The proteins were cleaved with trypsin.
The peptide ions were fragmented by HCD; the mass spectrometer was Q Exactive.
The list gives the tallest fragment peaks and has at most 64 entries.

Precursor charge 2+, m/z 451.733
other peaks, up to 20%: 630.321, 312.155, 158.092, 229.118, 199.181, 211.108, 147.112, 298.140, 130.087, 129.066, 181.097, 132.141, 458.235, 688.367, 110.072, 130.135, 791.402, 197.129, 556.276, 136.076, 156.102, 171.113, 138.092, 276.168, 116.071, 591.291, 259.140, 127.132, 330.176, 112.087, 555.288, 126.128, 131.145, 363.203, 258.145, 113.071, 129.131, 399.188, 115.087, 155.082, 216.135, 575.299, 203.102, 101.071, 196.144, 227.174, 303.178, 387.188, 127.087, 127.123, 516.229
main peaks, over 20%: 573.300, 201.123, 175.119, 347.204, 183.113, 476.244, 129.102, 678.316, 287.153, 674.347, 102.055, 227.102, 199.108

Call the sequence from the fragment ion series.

In neutral form, the 2+ precursor at m/z 451.733 has a mass of 901.451 Da.

The y ions, taken from the C-terminus, build up from water plus a proton (19.018):
y1 175.119: +156.101 = R
y2 276.168: +101.049 = T
y3 347.204: +71.036 = A
y4 476.244: +129.040 = E
y5 573.300: +97.056 = P
y6 674.347: +101.047 = T
The last y ion falls 228.11 short of MH+, which corresponds to a gap that may be D + L/I, or E + V, or M + P (this step gives no order)

Sequence with mass gaps: <gap 228.11>TPEATR.

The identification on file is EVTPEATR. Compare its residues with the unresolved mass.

- EV: calculated 228.111, observed 228.11
Whole peptide: calculated 901.451 Da, measured 901.451.

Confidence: 0.99
Explained peaks:
102.055,a1
112.087,imm R-NH3
158.092,y1-NH3
171.113,int TP-CO
175.119,y1
181.097,int TP-H2O
199.108,int TP
201.123,a2
211.108,b2-H2O
227.102,int PE
229.118,b2
259.140,y2-NH3
276.168,y2
287.153,y5^2
298.140,int PEA
312.155,b3-H2O
330.176,y3-NH3
347.204,y3
399.188,int TPEA
458.235,y4-H2O
476.244,y4
555.288,y5-H2O
556.276,y5-NH3
573.300,y5
674.347,y6